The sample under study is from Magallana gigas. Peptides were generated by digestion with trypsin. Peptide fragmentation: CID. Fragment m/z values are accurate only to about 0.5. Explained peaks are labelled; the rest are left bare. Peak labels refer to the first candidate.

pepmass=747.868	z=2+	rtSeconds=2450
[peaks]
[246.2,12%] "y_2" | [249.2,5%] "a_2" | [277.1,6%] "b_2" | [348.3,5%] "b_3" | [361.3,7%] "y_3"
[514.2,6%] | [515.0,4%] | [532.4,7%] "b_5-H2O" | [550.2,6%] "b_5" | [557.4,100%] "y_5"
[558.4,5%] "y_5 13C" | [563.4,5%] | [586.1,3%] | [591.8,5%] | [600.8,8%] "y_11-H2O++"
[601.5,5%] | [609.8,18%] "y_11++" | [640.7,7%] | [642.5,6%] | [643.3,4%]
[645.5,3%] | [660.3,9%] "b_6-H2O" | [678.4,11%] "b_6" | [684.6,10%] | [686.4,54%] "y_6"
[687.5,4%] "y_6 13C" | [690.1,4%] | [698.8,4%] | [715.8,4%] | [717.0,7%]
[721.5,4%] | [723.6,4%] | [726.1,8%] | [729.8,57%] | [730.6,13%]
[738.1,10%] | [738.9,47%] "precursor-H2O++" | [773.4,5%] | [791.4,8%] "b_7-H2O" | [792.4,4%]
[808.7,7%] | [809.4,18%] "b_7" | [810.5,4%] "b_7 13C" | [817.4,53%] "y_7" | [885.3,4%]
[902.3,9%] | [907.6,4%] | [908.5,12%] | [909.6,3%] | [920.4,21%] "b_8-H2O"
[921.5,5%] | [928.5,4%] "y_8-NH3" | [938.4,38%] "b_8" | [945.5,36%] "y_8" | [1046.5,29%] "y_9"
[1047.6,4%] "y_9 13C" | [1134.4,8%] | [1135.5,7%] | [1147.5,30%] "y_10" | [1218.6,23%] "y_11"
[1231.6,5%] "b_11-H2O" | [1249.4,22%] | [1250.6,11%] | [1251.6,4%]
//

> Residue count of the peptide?
13 residues long.

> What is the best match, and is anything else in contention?
YLATTQMEPVDAR, probability 0.99

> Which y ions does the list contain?
y2, y3, y5, y6, y7, y8, y9, y10 and y11.

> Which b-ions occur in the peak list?
b2, b3, b5, b6, b7 and b8.

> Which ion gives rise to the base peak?
m/z 557.4, ion y_5, the last 5 residues (PVDAR), charge 1+.